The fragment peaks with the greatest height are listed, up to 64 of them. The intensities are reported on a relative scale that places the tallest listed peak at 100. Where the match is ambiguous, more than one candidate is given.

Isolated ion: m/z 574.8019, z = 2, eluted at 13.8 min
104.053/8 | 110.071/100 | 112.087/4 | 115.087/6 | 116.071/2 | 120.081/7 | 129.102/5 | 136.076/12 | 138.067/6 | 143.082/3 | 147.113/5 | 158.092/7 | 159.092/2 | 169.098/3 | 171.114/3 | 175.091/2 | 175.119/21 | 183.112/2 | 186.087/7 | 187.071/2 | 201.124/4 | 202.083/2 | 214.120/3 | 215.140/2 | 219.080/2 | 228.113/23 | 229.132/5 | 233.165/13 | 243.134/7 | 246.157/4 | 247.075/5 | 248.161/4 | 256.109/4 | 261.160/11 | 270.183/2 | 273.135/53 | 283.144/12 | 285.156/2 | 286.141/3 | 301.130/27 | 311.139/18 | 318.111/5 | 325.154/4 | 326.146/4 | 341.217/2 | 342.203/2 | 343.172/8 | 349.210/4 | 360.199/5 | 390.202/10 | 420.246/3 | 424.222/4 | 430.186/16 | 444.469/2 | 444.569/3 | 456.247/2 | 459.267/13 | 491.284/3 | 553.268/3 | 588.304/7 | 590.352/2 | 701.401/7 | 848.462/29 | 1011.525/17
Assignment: HYFIEVNAR
Estimated confidence: confident, 99%
Calculated mass: 1147.5774 Da | Share of listed intensity explained: 76% | Bonds covered: 7 of 8 | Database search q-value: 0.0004 | Precursor neutral mass: 1147.589 Da | Order not fixed by the main ion series: F3-I4
Fragment ions:
mz,ion
175.119,y1
246.157,y2
360.199,y3
459.267,y4
588.304,y5
848.462,y7
1011.525,y8
301.130,b2
158.092,y1-NH3
229.132,y2-NH3
343.172,y3-NH3
430.186,b3-H2O
273.135,a2
186.087,int NA
214.120,int VN
215.140,int IE-CO
233.165,int FI-CO
243.134,int IE
261.160,int FI
283.144,int YF-CO
285.156,int VNA
311.139,int YF
342.203,int IEV
390.202,int FIE
424.222,int YFI
456.247,int IEVN
553.268,int YFIE
110.071,imm H
112.087,imm R-NH3
120.081,imm F
136.076,imm Y

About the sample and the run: Species in the dataset: Rattus norvegicus and Clonorchis sinensis. Sample conditions: time: adult stage. Enzyme used for proteolysis: trypsin. Instrument for these spectra: LTQ Orbitrap Elite.